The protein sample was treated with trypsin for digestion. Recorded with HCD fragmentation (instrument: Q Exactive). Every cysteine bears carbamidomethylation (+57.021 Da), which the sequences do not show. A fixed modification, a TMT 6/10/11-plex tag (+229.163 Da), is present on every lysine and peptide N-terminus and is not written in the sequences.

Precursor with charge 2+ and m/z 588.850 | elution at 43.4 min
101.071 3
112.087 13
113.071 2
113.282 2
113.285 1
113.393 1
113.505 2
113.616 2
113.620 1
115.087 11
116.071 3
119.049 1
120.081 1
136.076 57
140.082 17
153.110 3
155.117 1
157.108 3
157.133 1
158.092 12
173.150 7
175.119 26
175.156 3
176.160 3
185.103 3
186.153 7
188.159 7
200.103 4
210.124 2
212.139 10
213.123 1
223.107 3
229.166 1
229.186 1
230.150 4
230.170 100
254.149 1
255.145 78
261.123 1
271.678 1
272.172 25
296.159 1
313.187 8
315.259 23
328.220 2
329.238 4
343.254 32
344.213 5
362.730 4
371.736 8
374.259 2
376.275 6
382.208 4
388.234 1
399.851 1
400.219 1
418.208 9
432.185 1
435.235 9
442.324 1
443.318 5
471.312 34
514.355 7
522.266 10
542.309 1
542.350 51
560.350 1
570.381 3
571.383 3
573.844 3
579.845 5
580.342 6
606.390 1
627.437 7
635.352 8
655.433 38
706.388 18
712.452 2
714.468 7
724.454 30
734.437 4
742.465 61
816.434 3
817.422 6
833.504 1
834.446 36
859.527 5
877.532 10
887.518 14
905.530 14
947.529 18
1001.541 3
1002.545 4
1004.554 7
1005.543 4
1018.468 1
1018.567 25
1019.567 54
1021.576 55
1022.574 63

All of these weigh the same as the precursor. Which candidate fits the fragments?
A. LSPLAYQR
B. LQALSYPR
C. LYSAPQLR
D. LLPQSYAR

Selected: B, LQALSYPR. Counting the matched b and y ions gives 3 for A, 13 for B, 3 for C and 3 for D.

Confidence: 99%
Fragment matches:
- 101.07: Q immonium
- 112.09: R-NH3 immonium
- 136.08: Y immonium
- 157.11: y1-H2O
- 158.09: y1-NH3
- 175.12: y1
- 200.10: internal-QA
- 230.17: cleaved tag
- 255.15: y2-NH3
- 261.12: internal-YP
- 272.17: y2
- 313.19: internal-QAL
- 315.26: a1
- 343.25: b1
- 400.22: internal-QALS
- 418.21: y3-NH3
- 435.24: y3
- 443.32: a2
- 471.31: b2
- 514.36: a3
- 522.27: y4
- 542.35: b3
- 579.85: precursor-H2O²⁺
- 580.34: precursor-NH3²⁺
- 627.44: a4
- 635.35: y5
- 655.43: b4
- 706.39: y6
- 714.47: a5
- 724.45: b5-H2O
- 742.47: b5
- 816.43: y7-H2O
- 817.42: y7-NH3
- 834.45: y7
- 877.53: a6
- 887.52: b6-H2O
- 905.53: b6